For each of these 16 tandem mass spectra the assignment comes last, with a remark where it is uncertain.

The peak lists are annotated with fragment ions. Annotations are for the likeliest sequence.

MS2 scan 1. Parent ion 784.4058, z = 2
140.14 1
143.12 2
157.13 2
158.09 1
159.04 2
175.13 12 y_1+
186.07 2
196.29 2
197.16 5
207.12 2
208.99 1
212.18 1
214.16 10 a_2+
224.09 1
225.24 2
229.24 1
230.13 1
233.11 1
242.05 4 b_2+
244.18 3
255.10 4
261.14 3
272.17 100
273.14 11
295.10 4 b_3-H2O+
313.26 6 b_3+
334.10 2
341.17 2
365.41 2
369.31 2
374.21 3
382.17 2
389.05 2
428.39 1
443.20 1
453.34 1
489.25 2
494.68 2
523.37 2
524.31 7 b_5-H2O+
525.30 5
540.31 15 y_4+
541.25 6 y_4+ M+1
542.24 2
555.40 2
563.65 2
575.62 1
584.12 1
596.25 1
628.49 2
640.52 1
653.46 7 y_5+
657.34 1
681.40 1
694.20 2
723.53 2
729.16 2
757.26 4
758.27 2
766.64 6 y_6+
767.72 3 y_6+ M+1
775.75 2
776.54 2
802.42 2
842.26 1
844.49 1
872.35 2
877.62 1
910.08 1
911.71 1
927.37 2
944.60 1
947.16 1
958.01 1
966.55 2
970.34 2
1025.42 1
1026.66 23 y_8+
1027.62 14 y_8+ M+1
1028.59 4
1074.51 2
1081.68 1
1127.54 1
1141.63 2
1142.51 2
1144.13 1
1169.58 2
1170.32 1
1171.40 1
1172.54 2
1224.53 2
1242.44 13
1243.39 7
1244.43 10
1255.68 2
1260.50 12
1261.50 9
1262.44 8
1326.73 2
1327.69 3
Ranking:
- QLANDPYLLPHMR - 0.99

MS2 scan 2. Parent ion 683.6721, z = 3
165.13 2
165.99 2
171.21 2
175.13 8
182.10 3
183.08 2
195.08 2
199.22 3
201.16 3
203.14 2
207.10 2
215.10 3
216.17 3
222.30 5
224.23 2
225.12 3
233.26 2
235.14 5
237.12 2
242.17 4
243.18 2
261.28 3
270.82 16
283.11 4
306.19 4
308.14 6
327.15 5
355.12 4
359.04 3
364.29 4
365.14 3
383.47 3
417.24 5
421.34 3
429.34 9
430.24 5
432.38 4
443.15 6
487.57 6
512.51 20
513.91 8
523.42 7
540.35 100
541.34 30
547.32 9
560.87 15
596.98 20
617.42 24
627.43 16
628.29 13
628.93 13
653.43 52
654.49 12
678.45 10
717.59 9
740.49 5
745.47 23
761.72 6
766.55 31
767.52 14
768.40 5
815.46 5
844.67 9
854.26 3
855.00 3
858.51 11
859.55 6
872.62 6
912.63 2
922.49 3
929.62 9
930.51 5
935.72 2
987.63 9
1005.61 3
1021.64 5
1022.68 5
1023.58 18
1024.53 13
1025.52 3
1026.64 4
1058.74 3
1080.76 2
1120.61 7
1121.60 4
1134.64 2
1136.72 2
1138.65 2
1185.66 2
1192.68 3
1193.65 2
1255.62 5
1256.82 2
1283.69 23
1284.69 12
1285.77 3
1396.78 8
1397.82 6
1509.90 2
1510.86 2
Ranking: not identified

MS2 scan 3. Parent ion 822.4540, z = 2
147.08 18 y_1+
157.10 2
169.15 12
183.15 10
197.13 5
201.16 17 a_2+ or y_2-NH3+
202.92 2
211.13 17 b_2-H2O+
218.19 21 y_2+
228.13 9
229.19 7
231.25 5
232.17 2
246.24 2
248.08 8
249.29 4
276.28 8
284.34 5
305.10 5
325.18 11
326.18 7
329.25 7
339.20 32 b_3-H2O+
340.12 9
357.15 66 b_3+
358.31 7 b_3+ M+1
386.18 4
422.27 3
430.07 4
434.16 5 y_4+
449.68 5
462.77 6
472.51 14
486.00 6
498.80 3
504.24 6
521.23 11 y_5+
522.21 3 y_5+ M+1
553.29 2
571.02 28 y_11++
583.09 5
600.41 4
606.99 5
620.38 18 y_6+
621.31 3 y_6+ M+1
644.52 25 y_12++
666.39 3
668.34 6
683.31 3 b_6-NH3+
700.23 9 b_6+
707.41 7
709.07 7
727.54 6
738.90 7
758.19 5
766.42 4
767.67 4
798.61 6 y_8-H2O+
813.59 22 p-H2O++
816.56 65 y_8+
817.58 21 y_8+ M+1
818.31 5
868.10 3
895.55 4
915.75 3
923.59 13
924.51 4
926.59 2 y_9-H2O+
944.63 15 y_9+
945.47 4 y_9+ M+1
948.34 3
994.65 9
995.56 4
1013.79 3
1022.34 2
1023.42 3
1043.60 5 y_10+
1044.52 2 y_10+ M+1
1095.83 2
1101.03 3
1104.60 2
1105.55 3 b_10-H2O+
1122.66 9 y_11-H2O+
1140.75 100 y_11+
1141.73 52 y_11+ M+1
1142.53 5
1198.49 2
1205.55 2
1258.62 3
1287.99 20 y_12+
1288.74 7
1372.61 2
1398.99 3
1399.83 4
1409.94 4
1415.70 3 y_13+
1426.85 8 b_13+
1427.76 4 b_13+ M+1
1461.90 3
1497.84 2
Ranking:
- EVQFPVKPVVSSEAK - 0.99

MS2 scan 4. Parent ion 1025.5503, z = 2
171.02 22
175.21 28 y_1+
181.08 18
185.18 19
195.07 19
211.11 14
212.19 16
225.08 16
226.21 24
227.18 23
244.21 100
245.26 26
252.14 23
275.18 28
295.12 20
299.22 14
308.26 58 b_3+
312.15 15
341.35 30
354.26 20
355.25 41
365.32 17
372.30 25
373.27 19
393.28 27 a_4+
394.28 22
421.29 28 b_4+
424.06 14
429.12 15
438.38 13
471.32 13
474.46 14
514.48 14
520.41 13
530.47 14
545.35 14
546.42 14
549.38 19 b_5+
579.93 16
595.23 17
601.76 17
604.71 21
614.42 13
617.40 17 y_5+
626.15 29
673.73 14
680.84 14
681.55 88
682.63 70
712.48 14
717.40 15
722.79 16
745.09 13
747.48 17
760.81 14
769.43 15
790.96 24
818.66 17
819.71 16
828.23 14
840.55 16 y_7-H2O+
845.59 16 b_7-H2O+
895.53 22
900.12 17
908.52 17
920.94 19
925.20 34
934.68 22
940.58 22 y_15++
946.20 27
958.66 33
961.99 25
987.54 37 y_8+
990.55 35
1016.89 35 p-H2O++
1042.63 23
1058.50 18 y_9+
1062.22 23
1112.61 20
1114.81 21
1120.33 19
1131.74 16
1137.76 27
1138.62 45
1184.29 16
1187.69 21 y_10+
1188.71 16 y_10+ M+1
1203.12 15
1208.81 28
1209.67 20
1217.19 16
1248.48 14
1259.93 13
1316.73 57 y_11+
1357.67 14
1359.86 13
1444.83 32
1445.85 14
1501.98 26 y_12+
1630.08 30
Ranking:
- LGHLKK(+57.02)EEAEIQAELER - 0.40
- LGHLK(+57.02)KEEAEIQAELER - 0.35
The site of the modification is ambiguous.

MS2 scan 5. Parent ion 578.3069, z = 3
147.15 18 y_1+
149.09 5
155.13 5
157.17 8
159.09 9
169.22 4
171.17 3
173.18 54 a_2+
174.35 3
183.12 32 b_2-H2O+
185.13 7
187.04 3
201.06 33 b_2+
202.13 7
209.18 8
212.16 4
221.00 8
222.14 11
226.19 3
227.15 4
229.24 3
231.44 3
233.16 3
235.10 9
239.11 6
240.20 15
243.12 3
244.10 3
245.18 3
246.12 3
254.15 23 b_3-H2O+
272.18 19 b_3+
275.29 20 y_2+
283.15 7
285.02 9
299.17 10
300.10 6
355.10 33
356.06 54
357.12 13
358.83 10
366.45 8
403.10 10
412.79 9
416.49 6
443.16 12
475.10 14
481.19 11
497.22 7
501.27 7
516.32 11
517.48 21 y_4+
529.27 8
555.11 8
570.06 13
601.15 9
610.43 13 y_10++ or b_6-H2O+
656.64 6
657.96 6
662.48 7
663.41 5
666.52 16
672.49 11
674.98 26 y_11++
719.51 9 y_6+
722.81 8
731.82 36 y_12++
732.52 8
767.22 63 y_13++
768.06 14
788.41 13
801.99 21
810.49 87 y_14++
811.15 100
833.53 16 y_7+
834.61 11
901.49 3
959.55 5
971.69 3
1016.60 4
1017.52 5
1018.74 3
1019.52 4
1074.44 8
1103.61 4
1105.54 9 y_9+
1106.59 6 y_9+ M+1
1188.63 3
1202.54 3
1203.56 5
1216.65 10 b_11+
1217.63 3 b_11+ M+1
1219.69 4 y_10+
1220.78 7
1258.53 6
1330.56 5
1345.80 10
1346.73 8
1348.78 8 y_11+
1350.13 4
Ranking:
- ISALENSK(+57.02)NSDLEKK - 0.70

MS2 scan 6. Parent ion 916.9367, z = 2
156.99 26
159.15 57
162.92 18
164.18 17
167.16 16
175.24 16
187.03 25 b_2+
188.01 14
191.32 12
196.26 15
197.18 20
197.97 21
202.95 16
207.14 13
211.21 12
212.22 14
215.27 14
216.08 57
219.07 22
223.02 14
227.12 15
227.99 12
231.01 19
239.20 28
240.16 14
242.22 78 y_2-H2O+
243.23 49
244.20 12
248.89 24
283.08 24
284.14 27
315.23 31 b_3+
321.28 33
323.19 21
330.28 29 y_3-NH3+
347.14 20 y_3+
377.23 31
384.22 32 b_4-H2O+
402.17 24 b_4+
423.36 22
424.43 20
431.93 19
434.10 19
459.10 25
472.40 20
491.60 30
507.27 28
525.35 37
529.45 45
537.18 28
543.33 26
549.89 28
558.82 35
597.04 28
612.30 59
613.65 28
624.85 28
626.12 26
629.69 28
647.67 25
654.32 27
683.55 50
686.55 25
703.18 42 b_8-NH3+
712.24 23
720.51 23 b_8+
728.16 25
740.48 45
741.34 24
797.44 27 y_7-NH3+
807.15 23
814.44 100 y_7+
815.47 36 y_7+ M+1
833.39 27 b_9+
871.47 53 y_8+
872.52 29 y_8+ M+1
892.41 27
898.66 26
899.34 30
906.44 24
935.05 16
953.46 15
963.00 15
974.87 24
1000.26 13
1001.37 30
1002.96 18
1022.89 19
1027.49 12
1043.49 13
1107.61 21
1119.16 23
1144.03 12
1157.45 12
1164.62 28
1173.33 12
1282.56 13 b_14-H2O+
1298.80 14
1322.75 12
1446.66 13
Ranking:
- SVQSSSGSLEGPPSWSQL - 0.90

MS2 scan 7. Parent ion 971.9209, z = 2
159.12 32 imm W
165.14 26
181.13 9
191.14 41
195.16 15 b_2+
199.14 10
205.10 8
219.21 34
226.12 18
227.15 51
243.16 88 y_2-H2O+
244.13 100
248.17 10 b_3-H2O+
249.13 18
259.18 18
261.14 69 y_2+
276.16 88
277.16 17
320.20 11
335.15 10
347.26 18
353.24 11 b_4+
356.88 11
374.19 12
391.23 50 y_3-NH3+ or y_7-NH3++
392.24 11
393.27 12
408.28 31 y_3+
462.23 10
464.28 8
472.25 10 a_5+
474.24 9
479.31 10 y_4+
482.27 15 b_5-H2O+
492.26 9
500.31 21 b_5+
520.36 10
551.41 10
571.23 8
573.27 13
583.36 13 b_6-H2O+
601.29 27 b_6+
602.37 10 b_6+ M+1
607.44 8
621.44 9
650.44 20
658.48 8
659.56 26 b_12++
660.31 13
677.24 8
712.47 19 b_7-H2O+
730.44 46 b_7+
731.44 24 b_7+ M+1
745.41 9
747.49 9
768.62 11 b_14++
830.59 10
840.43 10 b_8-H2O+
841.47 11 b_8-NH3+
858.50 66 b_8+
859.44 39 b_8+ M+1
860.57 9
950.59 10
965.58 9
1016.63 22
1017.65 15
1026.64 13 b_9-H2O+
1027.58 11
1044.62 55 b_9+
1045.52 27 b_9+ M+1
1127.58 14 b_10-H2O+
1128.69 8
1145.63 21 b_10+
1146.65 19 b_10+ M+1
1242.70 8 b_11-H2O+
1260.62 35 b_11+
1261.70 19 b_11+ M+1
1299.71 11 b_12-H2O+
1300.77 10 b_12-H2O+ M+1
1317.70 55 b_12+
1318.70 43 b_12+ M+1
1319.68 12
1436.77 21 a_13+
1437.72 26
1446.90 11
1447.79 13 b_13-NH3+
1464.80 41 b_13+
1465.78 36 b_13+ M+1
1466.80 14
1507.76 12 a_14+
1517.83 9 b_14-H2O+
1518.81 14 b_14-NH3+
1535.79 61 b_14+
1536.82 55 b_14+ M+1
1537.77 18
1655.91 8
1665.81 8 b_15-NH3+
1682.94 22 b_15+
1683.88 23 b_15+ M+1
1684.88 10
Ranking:
- HGASFTEQWTDGFAFQN - 0.99

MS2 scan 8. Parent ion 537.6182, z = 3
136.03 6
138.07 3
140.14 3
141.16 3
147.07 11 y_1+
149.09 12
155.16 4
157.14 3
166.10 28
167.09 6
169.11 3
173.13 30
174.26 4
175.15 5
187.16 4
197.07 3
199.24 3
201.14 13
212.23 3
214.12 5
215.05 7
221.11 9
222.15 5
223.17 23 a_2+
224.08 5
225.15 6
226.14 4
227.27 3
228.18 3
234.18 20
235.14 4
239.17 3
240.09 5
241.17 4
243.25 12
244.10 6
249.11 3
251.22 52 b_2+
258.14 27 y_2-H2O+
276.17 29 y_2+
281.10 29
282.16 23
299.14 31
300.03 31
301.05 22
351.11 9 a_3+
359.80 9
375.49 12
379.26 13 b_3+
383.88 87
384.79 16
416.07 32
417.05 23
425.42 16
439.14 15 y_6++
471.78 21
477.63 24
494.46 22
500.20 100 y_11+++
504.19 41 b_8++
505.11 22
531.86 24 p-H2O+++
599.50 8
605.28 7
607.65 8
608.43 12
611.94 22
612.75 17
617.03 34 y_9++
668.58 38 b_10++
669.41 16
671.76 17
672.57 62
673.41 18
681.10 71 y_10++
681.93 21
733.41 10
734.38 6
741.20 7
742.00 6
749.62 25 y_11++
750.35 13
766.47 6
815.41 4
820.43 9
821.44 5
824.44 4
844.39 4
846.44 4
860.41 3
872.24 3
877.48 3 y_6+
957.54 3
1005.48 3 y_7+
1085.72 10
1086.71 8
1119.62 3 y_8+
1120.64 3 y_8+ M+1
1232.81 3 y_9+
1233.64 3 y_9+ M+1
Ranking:
- IHQLNKSWRD(+57.02)EK - 0.50
- IHQLNK(+57.02)SWRDEK - 0.20
The site of the modification is ambiguous.

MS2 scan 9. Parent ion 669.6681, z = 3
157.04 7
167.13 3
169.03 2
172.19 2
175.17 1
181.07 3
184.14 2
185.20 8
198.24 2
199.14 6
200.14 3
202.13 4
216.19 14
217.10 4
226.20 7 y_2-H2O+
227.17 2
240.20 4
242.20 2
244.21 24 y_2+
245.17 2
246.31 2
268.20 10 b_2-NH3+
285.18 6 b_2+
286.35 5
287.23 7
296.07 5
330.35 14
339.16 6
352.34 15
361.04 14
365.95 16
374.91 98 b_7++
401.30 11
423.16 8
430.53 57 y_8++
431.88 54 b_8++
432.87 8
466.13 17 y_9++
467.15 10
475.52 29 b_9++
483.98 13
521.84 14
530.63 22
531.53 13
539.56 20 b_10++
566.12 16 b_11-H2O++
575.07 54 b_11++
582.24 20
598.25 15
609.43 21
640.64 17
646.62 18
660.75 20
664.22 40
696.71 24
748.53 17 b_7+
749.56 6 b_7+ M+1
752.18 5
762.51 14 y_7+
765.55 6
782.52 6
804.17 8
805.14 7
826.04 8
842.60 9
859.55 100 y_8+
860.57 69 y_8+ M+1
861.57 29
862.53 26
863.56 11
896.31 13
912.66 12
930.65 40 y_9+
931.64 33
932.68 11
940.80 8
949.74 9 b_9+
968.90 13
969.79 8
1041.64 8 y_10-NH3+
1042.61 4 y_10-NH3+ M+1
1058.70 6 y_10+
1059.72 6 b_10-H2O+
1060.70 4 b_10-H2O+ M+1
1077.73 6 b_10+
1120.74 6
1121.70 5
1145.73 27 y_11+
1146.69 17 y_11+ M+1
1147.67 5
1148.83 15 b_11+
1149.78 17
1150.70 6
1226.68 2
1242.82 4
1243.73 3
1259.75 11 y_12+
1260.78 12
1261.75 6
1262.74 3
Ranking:
- RKPPTAN(-17.03)NSQAPSTNSEPK - 0.55
- RKPPTANN(-17.03)SQAPSTNSEPK - 0.15
The site of the modification is ambiguous.

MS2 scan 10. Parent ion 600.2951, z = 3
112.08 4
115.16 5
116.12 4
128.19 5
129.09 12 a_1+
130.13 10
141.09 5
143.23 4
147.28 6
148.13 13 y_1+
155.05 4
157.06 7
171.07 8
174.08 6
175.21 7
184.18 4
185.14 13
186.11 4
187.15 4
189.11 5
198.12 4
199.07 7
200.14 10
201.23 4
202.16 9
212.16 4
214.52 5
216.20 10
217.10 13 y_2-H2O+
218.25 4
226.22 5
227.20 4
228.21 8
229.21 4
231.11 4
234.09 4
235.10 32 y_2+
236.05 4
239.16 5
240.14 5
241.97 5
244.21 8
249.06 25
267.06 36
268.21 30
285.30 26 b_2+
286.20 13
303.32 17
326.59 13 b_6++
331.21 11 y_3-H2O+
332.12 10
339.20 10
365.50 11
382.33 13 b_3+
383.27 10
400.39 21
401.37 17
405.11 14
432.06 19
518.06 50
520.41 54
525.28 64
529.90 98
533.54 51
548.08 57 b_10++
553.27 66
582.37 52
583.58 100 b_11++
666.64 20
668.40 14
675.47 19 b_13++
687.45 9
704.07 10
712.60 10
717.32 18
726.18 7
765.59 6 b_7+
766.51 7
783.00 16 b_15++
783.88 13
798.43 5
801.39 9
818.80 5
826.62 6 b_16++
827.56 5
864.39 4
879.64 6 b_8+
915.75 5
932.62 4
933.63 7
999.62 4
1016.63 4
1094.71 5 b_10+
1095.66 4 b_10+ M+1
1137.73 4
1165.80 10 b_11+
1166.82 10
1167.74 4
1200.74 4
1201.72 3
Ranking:
- RKPPTANNSQAPSTNSE - 0.99

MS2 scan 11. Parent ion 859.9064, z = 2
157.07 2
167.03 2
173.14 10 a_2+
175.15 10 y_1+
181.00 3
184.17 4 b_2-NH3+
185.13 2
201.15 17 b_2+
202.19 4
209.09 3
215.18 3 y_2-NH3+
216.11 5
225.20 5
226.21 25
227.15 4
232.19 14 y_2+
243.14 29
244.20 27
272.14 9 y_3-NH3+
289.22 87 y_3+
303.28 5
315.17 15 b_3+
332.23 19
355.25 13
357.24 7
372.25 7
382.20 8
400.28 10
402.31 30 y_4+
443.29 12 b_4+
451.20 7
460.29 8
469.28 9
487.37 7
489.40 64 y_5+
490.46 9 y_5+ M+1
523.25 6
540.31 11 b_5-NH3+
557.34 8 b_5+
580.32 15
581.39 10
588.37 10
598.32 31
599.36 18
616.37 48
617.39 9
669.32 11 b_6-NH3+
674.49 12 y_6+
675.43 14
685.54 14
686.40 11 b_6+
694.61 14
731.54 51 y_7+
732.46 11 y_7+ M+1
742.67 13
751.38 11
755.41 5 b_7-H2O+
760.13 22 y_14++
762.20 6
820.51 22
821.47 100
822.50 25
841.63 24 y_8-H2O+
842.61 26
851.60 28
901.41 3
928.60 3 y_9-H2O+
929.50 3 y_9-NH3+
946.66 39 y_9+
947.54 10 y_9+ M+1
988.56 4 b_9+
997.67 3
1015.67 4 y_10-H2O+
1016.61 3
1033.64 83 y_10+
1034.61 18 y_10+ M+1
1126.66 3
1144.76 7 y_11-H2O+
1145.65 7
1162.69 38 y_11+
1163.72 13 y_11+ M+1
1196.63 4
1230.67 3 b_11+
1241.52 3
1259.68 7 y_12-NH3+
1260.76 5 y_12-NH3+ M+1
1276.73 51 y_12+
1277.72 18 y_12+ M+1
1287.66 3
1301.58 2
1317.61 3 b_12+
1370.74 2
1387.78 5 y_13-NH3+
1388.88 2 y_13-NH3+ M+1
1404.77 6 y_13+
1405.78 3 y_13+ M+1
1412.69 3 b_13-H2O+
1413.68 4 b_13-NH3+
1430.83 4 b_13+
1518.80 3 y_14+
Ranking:
- AENQNESSQGK(+57.02)SIGGR - 0.70

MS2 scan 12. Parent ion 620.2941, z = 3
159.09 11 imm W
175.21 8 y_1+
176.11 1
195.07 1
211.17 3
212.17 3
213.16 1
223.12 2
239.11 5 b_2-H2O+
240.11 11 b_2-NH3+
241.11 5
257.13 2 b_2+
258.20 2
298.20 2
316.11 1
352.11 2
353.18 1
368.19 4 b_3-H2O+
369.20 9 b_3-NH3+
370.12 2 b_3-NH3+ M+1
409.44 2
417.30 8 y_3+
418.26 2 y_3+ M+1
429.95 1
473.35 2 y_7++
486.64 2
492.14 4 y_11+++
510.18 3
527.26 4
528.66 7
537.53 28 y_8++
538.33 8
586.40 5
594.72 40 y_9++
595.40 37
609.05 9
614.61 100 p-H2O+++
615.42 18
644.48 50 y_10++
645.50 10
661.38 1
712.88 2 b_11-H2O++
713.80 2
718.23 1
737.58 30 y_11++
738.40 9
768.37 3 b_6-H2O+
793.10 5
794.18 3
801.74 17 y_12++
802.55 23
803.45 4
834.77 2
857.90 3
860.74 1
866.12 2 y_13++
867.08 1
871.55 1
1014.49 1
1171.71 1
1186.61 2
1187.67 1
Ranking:
- QQEWVN(+0.98)QQREDIER - 0.65
- QQEWVNQ(+0.98)QREDIER - 0.25
- QQEWVNQQ(+0.98)REDIER - 0.10
The site of the modification is ambiguous.

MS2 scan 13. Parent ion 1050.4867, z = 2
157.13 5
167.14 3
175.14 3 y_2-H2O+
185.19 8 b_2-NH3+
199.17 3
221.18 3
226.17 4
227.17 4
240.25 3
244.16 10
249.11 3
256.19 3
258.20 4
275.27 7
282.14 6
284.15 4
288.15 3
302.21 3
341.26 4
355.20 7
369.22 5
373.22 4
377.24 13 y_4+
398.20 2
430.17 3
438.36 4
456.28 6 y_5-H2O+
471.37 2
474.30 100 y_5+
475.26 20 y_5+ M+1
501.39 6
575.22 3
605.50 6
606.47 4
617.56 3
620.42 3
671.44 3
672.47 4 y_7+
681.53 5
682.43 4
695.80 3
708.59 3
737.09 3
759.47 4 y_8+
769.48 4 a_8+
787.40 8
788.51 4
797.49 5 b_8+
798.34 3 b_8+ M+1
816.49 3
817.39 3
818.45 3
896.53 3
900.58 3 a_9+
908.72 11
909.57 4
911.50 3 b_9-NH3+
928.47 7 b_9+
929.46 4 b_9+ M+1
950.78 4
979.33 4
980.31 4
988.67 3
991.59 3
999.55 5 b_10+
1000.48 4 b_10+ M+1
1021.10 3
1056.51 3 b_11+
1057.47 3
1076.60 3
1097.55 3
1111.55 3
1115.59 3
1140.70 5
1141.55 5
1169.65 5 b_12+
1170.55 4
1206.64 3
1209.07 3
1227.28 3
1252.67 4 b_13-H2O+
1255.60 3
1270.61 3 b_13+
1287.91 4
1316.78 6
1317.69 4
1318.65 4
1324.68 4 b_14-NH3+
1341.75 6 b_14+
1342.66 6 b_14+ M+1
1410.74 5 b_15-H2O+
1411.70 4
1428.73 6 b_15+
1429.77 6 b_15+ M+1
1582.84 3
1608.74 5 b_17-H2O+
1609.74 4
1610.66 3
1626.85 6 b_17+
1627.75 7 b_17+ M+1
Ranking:
- SNSSGNLHMAGLTASPTPPSSS - 0.99

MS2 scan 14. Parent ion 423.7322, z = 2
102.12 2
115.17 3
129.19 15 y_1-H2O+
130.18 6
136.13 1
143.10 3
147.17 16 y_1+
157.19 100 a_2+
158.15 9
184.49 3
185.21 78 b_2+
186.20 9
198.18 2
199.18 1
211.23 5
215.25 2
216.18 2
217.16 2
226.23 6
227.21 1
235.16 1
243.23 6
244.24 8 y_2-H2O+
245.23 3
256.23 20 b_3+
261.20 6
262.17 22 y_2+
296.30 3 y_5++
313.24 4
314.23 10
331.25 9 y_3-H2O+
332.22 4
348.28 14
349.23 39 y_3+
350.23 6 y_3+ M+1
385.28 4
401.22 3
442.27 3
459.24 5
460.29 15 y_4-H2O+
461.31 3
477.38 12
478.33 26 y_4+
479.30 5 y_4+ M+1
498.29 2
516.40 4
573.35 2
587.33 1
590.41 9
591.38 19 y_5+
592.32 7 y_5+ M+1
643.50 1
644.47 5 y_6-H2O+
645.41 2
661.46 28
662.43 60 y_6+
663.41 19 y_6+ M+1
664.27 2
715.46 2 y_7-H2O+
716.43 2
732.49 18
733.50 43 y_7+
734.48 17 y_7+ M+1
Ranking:
- LAALESN(+0.98)K - 0.95

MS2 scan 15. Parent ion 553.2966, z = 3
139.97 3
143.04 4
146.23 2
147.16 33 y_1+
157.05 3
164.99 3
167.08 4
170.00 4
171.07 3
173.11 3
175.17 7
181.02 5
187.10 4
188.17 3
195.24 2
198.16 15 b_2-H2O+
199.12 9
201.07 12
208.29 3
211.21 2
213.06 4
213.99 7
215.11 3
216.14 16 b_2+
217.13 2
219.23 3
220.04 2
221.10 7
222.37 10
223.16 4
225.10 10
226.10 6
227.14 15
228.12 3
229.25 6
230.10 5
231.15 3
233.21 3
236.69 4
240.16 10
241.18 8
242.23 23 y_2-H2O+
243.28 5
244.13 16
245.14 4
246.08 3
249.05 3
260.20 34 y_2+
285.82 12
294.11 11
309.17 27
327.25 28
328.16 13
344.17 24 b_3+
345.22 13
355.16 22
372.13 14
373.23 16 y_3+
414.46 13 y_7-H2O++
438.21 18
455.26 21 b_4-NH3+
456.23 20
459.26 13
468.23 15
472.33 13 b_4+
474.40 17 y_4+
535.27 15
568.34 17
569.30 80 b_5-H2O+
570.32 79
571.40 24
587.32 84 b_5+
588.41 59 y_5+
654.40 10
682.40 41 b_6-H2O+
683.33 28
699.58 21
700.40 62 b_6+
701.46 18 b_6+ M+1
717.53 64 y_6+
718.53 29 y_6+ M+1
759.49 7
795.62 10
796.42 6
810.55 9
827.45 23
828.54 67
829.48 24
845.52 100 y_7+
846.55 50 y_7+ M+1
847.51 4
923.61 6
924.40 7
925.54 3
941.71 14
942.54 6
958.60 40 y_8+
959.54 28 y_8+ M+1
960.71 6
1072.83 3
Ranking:
- QSQQDILQENTILK - 0.99

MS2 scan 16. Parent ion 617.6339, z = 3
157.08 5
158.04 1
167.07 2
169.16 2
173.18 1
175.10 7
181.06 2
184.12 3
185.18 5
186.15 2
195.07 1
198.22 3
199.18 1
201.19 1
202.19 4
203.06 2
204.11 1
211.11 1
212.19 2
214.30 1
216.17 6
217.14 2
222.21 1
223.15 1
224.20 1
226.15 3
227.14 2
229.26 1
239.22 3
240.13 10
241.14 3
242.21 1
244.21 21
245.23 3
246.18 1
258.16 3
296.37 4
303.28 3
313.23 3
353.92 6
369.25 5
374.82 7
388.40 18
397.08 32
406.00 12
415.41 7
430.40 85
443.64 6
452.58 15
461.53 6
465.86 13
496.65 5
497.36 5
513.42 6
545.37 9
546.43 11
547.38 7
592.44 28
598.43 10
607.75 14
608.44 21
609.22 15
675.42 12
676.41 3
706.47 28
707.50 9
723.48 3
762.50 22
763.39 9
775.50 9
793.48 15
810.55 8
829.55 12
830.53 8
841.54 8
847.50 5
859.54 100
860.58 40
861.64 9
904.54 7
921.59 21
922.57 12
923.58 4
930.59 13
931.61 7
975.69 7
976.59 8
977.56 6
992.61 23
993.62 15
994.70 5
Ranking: no confident match

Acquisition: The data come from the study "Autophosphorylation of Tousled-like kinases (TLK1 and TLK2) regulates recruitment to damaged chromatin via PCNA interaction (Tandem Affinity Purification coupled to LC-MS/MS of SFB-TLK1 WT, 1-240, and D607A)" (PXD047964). The material is from Homo sapiens. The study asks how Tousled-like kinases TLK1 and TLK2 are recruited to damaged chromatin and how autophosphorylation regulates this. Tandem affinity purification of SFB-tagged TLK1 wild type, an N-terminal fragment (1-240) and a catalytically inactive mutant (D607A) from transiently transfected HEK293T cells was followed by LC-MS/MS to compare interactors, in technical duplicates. Enzyme used for proteolysis: trypsin. Instrument | Orbitrap Fusion Lumos. MS2 resolution: low (0.5 m/z tolerance).